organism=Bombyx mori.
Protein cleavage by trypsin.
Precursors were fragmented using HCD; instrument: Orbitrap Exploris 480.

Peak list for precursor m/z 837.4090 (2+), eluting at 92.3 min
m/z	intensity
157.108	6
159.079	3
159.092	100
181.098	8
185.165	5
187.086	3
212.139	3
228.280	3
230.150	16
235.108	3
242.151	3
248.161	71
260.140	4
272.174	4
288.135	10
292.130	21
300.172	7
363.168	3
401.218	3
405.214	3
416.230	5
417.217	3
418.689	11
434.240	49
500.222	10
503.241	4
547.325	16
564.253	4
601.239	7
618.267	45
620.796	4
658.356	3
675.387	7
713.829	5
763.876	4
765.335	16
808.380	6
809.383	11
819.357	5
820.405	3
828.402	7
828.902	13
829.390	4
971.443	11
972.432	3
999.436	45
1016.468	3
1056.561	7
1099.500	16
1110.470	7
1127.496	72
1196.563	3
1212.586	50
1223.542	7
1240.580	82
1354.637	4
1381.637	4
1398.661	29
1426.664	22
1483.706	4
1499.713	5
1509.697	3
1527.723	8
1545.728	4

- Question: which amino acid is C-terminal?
  Residue: lysine (K).

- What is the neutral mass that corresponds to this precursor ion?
  Evaluating 2 × (m/z − 1.00728) gives 1672.803 Da.

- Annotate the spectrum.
  248.161 [y2], 434.240 [y3], 547.325 [y4], 675.387 [y5], 1056.561 [y8], 503.241 [b4], 618.267 [b5], 765.335 [b6], 418.689 [b7²⁺], 999.436 [b8], 500.222 [b8²⁺], 1127.496 [b9], 564.253 [b9²⁺], 1240.580 [b10], 620.796 [b10²⁺], 1426.664 [b11], 713.829 [b11²⁺], 230.150 [y2-H2O], 416.230 [y3-H2O], 417.217 [y3-NH3], 658.356 [y5-NH3], 1499.713 [y12-H2O], 601.239 [b5-NH3], 1110.470 [b9-NH3], 1223.542 [b10-NH3], 1509.697 [b12-H2O], 971.443 [a8], 1099.500 [a9], 1212.586 [a10], 1398.661 [a11], 828.402 [p-H2O²⁺], 828.902 [p-NH3²⁺], 235.108 [int AY], 242.151 [int QL], 260.140 [int WT-CO], 272.174 [int LW-CO], 288.135 [int WT], 292.130 [int YQ], 300.172 [int LW], 363.168 [int AYQ], 401.218 [int LWT], 405.214 [int YQL], 159.092 [imm(W)]

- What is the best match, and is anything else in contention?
  #1 RNTMDFAYQLWTK	near certain